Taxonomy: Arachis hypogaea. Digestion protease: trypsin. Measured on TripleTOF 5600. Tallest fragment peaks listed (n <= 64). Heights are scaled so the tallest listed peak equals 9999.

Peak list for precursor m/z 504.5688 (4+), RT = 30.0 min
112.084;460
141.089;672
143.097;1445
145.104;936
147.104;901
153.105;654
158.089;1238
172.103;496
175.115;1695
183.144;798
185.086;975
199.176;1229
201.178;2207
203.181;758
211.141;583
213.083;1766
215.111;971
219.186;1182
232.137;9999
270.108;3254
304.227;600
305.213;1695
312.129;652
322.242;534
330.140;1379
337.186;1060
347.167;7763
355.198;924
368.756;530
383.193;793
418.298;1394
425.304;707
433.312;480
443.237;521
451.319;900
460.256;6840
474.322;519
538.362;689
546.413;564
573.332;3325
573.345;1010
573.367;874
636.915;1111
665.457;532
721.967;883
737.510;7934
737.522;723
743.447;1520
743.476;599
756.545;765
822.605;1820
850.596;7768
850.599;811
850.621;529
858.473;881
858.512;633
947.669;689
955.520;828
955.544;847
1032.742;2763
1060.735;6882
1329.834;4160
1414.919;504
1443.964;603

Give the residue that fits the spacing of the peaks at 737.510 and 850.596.
The gap is 113.086, which matches leucine or isoleucine (L/I), residue mass 113.084.

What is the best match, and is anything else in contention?
[iTRAQ8plex]-K[iTRAQ8plex]LPLPDGILIN[Deamidated]GR (prob. 0.99)

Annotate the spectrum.
215.11 = y2-NH3+; 232.14 = y2+; 270.11 = int(PDG); 305.21 = whole tag; 330.14 = y3-NH3+; 347.17 = y3+; 383.19 = int(LPDG); 460.26 = y4+; 474.32 = b3++; 573.33 = y5+; 636.92 = b6++; 721.97 = b8++; 737.51 = b1+; 743.45 = y7+; 822.61 = a2+; 850.60 = b2+; 858.47 = y8+; 955.52 = y9+; 1032.74 = a4+; 1060.74 = b4+; 1329.83 = b7+

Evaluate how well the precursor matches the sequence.
The calculated m/z is 504.5673, so the error is +3.0 ppm.